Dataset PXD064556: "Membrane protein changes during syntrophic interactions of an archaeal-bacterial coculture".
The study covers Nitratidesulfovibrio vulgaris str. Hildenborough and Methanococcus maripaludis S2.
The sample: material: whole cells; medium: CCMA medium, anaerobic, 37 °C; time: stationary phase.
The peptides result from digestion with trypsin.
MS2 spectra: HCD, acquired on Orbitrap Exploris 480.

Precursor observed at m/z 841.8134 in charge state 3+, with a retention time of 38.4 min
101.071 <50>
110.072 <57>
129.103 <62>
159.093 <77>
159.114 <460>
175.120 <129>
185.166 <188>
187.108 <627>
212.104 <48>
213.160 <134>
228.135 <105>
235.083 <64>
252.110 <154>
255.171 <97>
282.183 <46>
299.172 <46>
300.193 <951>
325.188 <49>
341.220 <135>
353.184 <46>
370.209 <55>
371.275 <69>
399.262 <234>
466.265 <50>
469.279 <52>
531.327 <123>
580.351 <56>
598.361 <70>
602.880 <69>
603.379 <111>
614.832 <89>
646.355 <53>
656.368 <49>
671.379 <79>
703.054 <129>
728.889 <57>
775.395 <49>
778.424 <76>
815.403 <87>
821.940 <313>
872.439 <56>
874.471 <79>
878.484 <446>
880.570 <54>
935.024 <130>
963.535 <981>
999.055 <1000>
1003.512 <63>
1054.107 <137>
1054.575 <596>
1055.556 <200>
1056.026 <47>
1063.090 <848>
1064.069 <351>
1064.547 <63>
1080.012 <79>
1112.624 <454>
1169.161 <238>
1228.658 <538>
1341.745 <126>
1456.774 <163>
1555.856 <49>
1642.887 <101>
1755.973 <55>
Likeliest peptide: SVLVQAGILSVDLPKEVEDEVKR [0.99]
Mods: none | From protein: Phosphoenolpyruvate synthase (DVU_1833, Q72B07) | Residues: 163-185 | Species: Nitratidesulfovibrio vulgaris | Residues the ladder does not order: S1-V2, P14-K15, E20-K22
Fragment annotation:
101.071 <50> imm Q
110.072 <57> unknown
129.103 <62> unknown
159.093 <77> unknown
159.114 <460> a2
175.120 <129> y1
185.166 <188> VL-CO internal
187.108 <627> b2
212.104 <48> unknown
213.160 <134> VL internal
228.135 <105> VQ internal
235.083 <64> unknown
252.110 <154> unknown
255.171 <97> unknown
282.183 <46> b3-H2O
299.172 <46> VQA internal
300.193 <951> b3
325.188 <49> unknown
341.220 <135> LVQ internal
353.184 <46> unknown
370.209 <55> QAGI internal
371.275 <69> unknown
399.262 <234> b4
466.265 <50> unknown
469.279 <52> unknown
531.327 <123> y4
580.351 <56> b6-H2O
598.361 <70> b6
602.880 <69> unknown
603.379 <111> unknown
614.832 <89> y10++
646.355 <53> y5
656.368 <49> unknown
671.379 <79> y11++
703.054 <129> unknown
728.889 <57> y12++
775.395 <49> y6
778.424 <76> y13++
815.403 <87> unknown
821.940 <313> y14++
872.439 <56> unknown
874.471 <79> y7
878.484 <446> y15++
880.570 <54> unknown
935.024 <130> y16++
963.535 <981> y17++
999.055 <1000> y18++
1003.512 <63> y8
1054.107 <137> unknown
1054.575 <596> y19-NH3++
1055.556 <200> unknown
1056.026 <47> unknown
1063.090 <848> y19++
1064.069 <351> unknown
1064.547 <63> unknown
1080.012 <79> unknown
1112.624 <454> y20++
1169.161 <238> y21++
1228.658 <538> y10
1341.745 <126> y11
1456.774 <163> y12
1555.856 <49> unknown
1642.887 <101> y14
1755.973 <55> y15